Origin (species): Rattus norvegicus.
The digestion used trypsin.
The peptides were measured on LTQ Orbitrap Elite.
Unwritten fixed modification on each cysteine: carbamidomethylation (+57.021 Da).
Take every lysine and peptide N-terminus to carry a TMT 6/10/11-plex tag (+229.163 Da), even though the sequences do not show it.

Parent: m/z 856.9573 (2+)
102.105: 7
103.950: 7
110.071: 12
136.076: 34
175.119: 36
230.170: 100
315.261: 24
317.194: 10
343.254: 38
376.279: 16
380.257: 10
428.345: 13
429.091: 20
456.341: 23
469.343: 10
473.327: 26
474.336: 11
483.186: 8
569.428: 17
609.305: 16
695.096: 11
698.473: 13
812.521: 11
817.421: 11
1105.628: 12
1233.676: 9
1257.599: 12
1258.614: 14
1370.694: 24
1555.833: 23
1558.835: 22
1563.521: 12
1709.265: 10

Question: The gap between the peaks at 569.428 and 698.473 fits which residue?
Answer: The difference is 129.045, which corresponds to glutamate (E), residue mass 129.043.

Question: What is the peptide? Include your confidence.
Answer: LLLENYEEYAAR
Probability correct: 0.99

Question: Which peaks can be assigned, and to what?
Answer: 136.08 imm. Y, 175.12 y1, 230.17 cleaved tag, 315.26 a1, 317.19 y3, 343.25 b1, 428.35 a2, 456.34 b2, 569.43 b3, 609.31 y5, 698.47 b4, 812.52 b5, 1233.68 b8, 1257.60 y10, 1258.61 y10 13C, 1370.69 y11

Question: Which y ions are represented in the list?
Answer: y1, y3, y5, y10 and y11.

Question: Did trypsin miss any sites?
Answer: No missed sites.

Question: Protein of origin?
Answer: Ubiquitin-conjugating enzyme E2 S (Ube2s, B5DFI8), residues 136 to 147.

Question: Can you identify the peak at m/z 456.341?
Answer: m/z 456.341 is assigned as b2, that is, the first 2 residues (LL), charge 1+.